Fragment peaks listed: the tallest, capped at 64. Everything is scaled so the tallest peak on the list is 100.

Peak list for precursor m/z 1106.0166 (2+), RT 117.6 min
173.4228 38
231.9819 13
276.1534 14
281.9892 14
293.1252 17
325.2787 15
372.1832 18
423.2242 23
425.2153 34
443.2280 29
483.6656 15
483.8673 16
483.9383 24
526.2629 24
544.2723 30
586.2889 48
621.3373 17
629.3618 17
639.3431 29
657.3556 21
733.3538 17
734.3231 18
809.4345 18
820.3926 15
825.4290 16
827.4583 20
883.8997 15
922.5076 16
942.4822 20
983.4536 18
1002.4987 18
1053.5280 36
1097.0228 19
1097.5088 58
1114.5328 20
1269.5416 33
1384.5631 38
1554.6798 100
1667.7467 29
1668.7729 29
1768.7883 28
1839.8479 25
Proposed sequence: (fo)-TNKATIGIDGDNYSFYFEK, 85%; or other, 15%
Modifications: formylation on the N-terminus | Formula: C100H143N23O34 | Mass error: +0.8 ppm | Explained intensity: 69% | Backbone bonds with an ion: 13 of 18
Peak annotations: {"276.1534": "y2+ +EK", "423.2242": "y3+ +F", "586.2889": "y4+ +Y", "733.3538": "y5+ +F", "820.3926": "y6+ +S", "983.4536": "y7+ +Y", "1097.5088": "y8+ +N", "1269.5416": "y10+ +GD", "1384.5631": "y11+ +D", "1554.6798": "y13+ +GI", "1667.7467": "y14+ +I", "1768.7883": "y15+ +T", "1839.8479": "y16+ +A", "372.1832": "b3+ +(fo)-TNK", "443.2280": "b4+ +A", "544.2723": "b5+ +T", "657.3556": "b6+ +I", "827.4583": "b8+ +GI", "942.4822": "b9+ +D", "1114.5328": "b11+ +GD", "425.2153": "b4-H2O+", "526.2629": "b5-H2O+", "639.3431": "b6-H2O+", "629.3618": "a6+", "1097.0228": "precursor-H2O++"}

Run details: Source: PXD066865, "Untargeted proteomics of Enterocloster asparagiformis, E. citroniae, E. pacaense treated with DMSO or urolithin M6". Proteins were proteolysed with trypsin. Acquisition was done on Orbitrap Fusion.